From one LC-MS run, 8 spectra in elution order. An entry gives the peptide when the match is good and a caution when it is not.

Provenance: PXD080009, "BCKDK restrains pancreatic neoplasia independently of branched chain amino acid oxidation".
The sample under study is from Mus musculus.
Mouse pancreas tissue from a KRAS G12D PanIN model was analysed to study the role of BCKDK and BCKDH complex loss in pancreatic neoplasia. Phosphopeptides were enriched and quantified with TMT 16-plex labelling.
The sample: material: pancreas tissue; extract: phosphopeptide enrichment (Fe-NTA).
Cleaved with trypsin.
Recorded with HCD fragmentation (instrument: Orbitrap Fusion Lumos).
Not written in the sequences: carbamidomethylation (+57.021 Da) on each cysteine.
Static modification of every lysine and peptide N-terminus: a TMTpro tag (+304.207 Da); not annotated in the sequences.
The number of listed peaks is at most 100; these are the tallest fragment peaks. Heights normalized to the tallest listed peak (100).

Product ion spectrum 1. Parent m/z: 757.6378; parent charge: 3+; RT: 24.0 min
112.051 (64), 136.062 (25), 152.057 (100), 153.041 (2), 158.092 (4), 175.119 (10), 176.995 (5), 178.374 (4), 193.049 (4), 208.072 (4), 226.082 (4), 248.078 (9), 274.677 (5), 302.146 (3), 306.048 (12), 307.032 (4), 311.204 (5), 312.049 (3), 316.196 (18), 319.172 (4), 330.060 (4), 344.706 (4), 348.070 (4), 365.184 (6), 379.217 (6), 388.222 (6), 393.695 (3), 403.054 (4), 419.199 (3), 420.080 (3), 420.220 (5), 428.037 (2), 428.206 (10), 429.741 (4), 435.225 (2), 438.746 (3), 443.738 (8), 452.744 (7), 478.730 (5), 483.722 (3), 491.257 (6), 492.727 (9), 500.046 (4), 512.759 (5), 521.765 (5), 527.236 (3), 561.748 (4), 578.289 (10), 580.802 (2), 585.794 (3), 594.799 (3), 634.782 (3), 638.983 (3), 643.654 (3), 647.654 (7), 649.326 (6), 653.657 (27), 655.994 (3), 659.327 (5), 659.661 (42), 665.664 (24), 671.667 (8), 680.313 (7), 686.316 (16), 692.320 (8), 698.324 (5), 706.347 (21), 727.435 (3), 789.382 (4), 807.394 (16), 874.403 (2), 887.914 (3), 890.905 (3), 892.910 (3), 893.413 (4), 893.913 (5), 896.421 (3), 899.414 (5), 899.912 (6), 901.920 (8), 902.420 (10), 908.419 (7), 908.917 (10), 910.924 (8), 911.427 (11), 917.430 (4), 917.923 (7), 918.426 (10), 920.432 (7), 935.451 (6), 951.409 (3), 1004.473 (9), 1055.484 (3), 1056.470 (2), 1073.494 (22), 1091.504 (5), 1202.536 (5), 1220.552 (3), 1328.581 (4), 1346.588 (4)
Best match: SRT(ph)GS(ph)ESS(ph)QTGASATSGR, probability 60%; S(ph)RTGS(ph)ESS(ph)QTGASATSGR, probability 25%; SRT(ph)GS(ph)ES(ph)SQTGASATSGR, probability 10%
The doubt is over which residue is modified.
Protein's organism: Mus musculus
Ion assignments (first sequence): 158.092: y1-NH3, 175.119: y1, 274.677: b2++, 302.146: y3-NH3, 316.196: b3-H3PO4++, 319.172: y3, 344.706: b4-H3PO4++, 365.184: b3++, 393.695: b4++, 420.220: y4, 428.206: b5-H3PO4++, 491.257: y5, 492.727: b6-H3PO4++, 578.289: y6, 649.326: y7, 706.347: y8, 789.382: y9-H2O, 807.394: y9, 918.426: y10-NH3, 935.451: y10, 1004.473: y11-H3PO4, 1091.504: y12-H3PO4, 1220.552: y13-H3PO4

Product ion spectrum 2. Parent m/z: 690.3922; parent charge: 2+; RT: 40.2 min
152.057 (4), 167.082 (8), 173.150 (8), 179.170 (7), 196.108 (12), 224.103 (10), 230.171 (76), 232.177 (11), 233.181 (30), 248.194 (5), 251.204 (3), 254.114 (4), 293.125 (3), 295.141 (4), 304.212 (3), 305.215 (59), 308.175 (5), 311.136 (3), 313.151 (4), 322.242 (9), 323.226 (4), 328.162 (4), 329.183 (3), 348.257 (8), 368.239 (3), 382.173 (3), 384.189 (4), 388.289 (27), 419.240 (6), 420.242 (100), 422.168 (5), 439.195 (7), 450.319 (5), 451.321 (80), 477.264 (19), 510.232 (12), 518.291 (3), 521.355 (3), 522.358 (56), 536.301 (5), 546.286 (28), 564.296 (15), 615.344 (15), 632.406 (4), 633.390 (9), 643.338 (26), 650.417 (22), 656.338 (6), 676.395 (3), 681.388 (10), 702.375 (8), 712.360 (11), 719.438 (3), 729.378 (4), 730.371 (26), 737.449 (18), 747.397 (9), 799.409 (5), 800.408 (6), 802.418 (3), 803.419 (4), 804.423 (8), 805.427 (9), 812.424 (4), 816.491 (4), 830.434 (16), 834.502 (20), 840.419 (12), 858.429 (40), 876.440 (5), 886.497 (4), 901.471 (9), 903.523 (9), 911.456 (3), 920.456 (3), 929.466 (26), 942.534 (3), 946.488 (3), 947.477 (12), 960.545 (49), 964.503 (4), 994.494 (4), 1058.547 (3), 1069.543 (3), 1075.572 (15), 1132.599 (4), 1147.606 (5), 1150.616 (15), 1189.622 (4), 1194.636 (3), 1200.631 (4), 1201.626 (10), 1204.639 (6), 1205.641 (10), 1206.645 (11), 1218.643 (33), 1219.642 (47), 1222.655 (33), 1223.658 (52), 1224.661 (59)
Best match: DGS(-h2o)PSQAK, probability 85%; something unlisted, probability 15%
Mods: dehydration on S3 | Error: -0.2 ppm | Protein's organism: Mus musculus
Ion assignments: 167.082: int. S(-h2o)P, 224.103: int. GS(-h2o)P, 254.114: int. S(-h2o)PS, 295.141: int. PSQ-H2O, 305.215: whole tag, 311.136: int. GS(-h2o)PS, 313.151: int. PSQ, 382.173: int. S(-h2o)PSQ, 384.189: int. PSQA, 420.242: b1, 451.321: y1, 477.264: b2, 518.291: a3, 522.358: y2, 546.286: b3, 615.344: a4, 632.406: y3-H2O, 633.390: y3-NH3, 643.338: b4, 650.417: y3, 681.388: precursor-H2O++, 702.375: a5, 712.360: b5-H2O, 719.438: y4-H2O, 730.371: b5, 737.449: y4, 816.491: y5-H2O, 830.434: a6, 834.502: y5, 840.419: b6-H2O, 858.429: b6, 886.497: y6-NH3, 901.471: a7, 903.523: y6, 911.456: b7-H2O, 929.466: b7, 942.534: y7-H2O, 960.545: y7

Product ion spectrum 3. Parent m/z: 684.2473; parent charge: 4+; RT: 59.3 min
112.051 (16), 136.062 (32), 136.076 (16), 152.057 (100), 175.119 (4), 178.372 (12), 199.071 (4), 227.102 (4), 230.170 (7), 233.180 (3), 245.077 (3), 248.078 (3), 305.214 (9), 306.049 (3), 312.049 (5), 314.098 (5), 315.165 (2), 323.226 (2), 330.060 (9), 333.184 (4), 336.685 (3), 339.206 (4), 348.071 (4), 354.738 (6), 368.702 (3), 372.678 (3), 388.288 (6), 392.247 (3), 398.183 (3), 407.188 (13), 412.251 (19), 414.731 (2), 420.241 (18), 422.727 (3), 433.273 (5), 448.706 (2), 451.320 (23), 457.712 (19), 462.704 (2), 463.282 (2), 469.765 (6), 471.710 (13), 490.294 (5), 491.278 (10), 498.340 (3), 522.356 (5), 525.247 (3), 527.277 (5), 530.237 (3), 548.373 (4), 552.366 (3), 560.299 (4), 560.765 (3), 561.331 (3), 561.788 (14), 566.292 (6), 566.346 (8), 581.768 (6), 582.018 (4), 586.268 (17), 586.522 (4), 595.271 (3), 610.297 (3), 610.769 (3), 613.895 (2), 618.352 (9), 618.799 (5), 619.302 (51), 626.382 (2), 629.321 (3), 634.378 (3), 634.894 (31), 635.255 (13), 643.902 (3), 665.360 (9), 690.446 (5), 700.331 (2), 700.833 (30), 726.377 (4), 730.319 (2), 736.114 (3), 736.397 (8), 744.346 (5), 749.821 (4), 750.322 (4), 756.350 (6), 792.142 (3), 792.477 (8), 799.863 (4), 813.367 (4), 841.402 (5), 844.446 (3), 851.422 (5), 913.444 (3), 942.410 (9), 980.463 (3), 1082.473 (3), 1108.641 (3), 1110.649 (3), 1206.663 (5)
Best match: DAS(ph)S(ph)DS(ph)EYDS(ph)DDDRTK, probability 95%
Mods: phosphorylation on S3, phosphorylation on S4, phosphorylation on S6 and phosphorylation on S10 | Error: -2.4 ppm | Protein's organism: Mus musculus
Ion assignments: 136.076: imm. Y, 305.214: whole tag, 354.738: y3++, 392.247: a1, 412.251: y4++, 420.241: b1, 451.320: y1, 463.282: a2, 469.765: y5++, 491.278: b2, 527.277: y6++, 552.366: y2, 560.299: b3-H3PO4, 561.788: y7-H3PO4++, 619.302: y8-H3PO4++, 700.833: y9-H3PO4++, 749.821: y9++, 750.322: y9++ M+1

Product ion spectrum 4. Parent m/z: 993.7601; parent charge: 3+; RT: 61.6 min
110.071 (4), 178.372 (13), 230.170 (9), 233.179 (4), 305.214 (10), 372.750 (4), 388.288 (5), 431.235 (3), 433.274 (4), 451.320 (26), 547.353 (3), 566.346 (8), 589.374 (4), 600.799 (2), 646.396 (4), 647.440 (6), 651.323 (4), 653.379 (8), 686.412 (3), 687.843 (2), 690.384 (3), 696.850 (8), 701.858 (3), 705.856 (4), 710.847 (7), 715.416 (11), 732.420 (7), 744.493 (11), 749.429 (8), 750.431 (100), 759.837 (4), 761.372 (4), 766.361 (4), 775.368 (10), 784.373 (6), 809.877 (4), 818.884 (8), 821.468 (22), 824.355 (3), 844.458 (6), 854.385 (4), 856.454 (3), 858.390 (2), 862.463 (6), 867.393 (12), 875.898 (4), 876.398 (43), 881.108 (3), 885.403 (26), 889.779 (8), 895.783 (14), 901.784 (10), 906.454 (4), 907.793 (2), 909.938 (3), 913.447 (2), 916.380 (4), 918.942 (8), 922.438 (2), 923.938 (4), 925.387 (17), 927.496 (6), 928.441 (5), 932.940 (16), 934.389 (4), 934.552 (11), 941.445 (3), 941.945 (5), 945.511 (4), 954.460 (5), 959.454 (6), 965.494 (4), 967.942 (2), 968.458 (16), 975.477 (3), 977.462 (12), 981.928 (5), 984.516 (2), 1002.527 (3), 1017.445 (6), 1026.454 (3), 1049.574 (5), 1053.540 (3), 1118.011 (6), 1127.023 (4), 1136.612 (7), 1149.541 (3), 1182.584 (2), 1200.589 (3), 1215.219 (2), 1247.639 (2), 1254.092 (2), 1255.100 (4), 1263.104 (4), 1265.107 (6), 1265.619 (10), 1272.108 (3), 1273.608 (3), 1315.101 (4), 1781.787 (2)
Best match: QRGS(ph)ETGS(ph)ET(ph)HESDLAPSDK, probability 65%; QRGSET(ph)GS(ph)ET(ph)HESDLAPSDK, probability 30%
The doubt is over which residue is modified.
Protein's organism: Mus musculus
Ion assignments (first sequence): 110.071: imm. H, 305.214: whole tag, 433.274: b1, 451.320: y1, 566.346: y2, 589.374: b2, 646.396: b3, 653.379: y3, 701.858: y10++, 715.416: b4-H3PO4, 732.420: y4-H2O, 750.431: y4, 821.468: y5, 844.458: b5-H3PO4, 934.552: y6, 945.511: b6-H3PO4, 1002.527: b7-H3PO4, 1026.454: b6-NH3, 1049.574: y7, 1136.612: y8, 1247.639: y9-H2O, 1781.787: y13-H3PO4

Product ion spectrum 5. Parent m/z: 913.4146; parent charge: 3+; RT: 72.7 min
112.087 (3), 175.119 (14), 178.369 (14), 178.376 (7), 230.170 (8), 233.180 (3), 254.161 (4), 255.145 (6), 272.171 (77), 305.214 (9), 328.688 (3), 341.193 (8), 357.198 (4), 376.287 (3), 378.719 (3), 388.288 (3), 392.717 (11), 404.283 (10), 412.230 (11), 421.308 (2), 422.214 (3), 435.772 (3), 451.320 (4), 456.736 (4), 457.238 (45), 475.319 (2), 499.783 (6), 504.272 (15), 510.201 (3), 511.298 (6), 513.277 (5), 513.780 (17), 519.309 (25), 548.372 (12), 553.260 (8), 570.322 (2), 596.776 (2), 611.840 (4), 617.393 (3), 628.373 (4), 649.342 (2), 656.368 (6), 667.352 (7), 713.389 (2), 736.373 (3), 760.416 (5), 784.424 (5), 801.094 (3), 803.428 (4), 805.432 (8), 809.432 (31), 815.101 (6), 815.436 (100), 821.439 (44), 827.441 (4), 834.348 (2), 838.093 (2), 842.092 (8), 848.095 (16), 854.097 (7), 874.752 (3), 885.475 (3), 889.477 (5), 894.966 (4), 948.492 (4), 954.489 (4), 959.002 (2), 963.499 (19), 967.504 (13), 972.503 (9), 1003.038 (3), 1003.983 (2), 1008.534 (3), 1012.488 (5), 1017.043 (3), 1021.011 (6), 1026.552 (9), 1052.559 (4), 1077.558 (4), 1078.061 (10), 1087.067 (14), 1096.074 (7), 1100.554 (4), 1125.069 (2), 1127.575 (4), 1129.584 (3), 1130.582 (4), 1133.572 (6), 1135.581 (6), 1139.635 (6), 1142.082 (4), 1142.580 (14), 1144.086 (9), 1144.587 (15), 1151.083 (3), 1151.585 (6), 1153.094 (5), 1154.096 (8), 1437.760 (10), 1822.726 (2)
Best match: VDHGAEIIT(ph)QSPSRSS(ph)VAS(ph)PR, probability 35%; VDHGAEIIT(ph)QSPSRS(ph)SVAS(ph)PR, probability 35%; VDHGAEIIT(ph)QSPS(ph)RSSVAS(ph)PR, probability 10%; VDHGAEIITQS(ph)PSRSS(ph)VAS(ph)PR, probability 5%; something unlisted, probability 15%
The doubt is over which residue is modified.
Protein's organism: Mus musculus
Ion assignments (first sequence): 112.087: imm. R-NH3, 175.119: y1, 254.161: y2-H2O, 255.145: y2-NH3, 272.171: y2, 305.214: whole tag, 328.688: b3++, 341.193: y3-H3PO4, 357.198: b4++, 376.287: a1, 392.717: b5++, 404.283: b1, 412.230: y4-H3PO4, 457.238: b6++, 511.298: y5-H3PO4, 513.780: b7++, 519.309: b2, 553.260: y10-H3PO4++, 570.322: b8++, 596.776: y11-H3PO4++, 611.840: b9-H3PO4++, 628.373: a3, 656.368: b3, 713.389: b4, 784.424: b5, 889.477: b14-H3PO4++, 1008.534: b7-H2O, 1026.552: b7, 1139.635: b8, 1437.760: b11-H3PO4

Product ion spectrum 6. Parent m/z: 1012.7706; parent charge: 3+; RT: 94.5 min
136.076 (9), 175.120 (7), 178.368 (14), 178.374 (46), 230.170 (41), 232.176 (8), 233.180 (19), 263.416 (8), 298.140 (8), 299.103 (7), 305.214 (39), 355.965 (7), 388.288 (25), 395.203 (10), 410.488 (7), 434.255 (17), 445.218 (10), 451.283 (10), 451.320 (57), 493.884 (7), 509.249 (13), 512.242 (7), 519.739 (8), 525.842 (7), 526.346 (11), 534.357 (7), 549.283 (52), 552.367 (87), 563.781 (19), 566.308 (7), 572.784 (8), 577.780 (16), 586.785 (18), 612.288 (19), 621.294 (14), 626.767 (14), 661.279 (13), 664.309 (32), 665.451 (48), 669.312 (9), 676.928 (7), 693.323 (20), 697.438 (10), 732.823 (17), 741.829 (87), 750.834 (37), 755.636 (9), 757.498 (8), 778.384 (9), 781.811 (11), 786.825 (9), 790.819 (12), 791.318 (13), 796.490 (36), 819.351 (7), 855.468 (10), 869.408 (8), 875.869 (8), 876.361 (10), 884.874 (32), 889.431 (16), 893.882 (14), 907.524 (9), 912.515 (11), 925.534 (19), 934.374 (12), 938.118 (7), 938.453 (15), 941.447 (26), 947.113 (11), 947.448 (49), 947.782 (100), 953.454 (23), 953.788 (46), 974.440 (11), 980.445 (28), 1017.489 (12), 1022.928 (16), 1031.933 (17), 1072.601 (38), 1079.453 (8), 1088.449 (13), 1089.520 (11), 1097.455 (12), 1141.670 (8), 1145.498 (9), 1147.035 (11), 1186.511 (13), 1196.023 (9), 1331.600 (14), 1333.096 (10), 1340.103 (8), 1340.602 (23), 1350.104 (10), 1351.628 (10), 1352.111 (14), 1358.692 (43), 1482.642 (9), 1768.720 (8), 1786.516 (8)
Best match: EDDRS(ph)QHS(ph)SGNGNDFEMITK with an M+1 precursor, probability 60%; EDDRS(ph)QHSS(ph)GNGNDFEMITK with an M+1 precursor, probability 40%
The doubt is over which residue is modified.
Protein's organism: Mus musculus
Ion assignments (first sequence): 305.214: whole tag, 434.255: b1, 445.218: b5-H3PO4++, 451.320: y1, 509.249: b6-H3PO4++, 534.357: y2-H2O, 549.283: b2, 552.367: y2, 577.780: b7-H3PO4++, 626.767: b7++, 661.279: b8-H3PO4++, 664.309: b3, 665.451: y3, 796.490: y4, 889.431: b5-H3PO4, 907.524: y5-H2O, 925.534: y5, 1017.489: b6-H3PO4, 1072.601: y6, 1097.455: b6-H2O, 1186.511: y17++, 1358.692: y9

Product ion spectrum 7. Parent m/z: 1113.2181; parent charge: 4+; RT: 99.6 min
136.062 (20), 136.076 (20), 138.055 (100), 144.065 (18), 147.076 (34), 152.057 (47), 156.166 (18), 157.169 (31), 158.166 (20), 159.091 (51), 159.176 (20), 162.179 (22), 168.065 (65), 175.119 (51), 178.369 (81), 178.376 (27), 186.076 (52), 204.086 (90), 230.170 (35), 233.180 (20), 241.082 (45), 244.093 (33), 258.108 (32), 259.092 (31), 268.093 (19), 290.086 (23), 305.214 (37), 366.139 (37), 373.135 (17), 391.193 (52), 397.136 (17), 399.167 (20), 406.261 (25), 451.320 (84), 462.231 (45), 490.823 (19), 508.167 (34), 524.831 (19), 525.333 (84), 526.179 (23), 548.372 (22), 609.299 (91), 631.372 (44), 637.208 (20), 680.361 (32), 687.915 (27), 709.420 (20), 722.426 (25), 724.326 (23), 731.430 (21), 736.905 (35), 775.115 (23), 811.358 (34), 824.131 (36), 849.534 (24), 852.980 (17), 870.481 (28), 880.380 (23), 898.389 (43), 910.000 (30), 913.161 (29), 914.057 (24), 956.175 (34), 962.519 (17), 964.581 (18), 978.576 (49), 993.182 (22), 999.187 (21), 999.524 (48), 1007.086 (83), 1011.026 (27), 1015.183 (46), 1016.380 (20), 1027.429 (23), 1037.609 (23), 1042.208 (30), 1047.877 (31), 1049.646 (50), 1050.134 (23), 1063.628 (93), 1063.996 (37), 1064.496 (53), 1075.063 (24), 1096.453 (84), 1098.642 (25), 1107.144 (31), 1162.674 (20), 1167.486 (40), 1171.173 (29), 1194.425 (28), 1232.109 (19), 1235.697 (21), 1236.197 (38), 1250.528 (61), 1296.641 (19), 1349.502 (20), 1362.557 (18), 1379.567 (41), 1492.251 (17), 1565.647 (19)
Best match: TAAKS(ph)PDLSNQNS(ph)DQANEEWETAS(ph)ESSDFASER, probability 65%; TAAKS(ph)PDLSNQNSDQANEEWET(ph)AS(ph)ESSDFASER, probability 25%
The doubt is over which residue is modified.
Protein's organism: Mus musculus
Ion assignments (first sequence): 159.091: imm. W, 175.119: y1, 305.214: whole tag, 373.135: int. NEE, 391.193: y3, 406.261: b1, 462.231: y4, 490.823: b4++, 525.333: b5-H3PO4++, 609.299: y5, 631.372: b7-H3PO4++, 680.361: b7++, 687.915: b8-H3PO4++, 724.326: y6, 731.430: b9-H3PO4++, 736.905: b8++, 811.358: y7, 880.380: y8-H2O, 898.389: y8, 1027.429: y9, 1096.453: y10-H3PO4, 1167.486: y11-H3PO4, 1194.425: y10

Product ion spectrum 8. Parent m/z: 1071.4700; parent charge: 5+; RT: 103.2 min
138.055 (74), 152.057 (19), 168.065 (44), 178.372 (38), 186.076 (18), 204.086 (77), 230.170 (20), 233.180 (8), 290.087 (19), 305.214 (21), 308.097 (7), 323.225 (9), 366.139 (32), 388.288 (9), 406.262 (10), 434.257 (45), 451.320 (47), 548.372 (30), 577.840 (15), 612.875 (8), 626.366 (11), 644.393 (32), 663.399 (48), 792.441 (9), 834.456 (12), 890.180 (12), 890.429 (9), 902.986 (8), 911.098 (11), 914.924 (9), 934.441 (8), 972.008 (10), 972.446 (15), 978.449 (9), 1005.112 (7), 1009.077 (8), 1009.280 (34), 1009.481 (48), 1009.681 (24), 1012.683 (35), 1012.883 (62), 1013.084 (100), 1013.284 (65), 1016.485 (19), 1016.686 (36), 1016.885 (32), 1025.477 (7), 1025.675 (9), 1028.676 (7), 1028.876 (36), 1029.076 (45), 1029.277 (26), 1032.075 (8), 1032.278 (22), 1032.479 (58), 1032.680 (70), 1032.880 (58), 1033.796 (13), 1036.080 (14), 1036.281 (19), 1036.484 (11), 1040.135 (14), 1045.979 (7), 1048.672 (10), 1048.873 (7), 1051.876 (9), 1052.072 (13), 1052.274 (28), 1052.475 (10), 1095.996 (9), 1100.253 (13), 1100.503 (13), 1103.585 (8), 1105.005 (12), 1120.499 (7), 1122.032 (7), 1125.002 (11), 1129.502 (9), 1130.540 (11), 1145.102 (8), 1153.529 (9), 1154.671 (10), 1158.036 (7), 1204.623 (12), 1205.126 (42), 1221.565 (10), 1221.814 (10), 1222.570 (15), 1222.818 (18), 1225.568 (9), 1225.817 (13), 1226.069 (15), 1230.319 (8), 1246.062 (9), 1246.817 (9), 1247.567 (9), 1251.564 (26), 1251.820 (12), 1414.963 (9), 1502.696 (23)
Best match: EPIPEEQEMDFRPVEEGEERS(ph)DS(ph)DSS(ph)HNEEAKEPDK, probability 25%; EPIPEEQEMDFRPVEEGEERS(ph)DS(ph)DS(ph)SHNEEAKEPDK, probability 25%; EPIPEEQEMDFRPVEEGEERS(ph)DSDS(ph)S(ph)HNEEAKEPDK, probability 20%; EPIPEEQEMDFRPVEEGEERSDS(ph)DS(ph)S(ph)HNEEAKEPDK, probability 15%; something unlisted, probability 15%
The doubt is over which residue is modified.
Protein's organism: Mus musculus
Ion assignments (first sequence): 305.214: whole tag, 406.262: a1, 434.257: b1, 451.320: y1, 612.875: y5++, 644.393: b3, 663.399: y3, 792.441: y4, 834.456: y9++, 902.986: y10++, 911.098: b20+++, 1005.112: b22+++, 1013.084: y19+++, 1051.876: precursor-H3PO4^5, 1052.072: precursor-H3PO4^5 M+1, 1052.274: precursor-H3PO4^5 M+2, 1052.475: precursor-H3PO4^5 M+3, 1122.032: b16-NH3++, 1130.540: b16++, 1502.696: b10